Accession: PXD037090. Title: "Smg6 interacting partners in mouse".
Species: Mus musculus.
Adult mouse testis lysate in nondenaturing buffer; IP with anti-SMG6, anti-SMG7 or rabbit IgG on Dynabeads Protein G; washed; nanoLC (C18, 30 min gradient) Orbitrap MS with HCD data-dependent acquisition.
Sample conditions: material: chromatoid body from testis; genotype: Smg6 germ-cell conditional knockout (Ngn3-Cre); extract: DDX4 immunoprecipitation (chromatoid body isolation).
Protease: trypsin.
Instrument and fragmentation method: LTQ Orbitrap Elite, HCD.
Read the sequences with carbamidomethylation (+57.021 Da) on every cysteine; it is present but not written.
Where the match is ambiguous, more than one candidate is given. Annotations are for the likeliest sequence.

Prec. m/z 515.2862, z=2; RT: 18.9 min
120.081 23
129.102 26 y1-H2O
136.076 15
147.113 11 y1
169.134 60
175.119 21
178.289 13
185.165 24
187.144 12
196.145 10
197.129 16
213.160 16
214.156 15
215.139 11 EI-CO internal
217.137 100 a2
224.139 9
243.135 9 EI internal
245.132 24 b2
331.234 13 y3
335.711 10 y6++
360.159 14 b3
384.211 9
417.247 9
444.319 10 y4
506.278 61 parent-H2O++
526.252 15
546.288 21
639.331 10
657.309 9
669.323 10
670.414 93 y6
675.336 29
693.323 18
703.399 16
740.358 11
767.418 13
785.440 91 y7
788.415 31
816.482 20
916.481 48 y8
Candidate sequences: {"IMDPEIALK": "99%"}
Calculated monoisotopic mass: 1028.5576 Da
Precursor error: +0.2 ppm
Intensity explained: 53%
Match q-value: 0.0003
Source protein: Cleavage stimulation factor subunit 2 tau variant (Cstf2t, Q8C7E9)
Protein positions: 181-189
Organism: Mus musculus
Precursor neutral mass: 1028.558 Da
Residues whose order the peaks leave open: P4-E5, A7-L8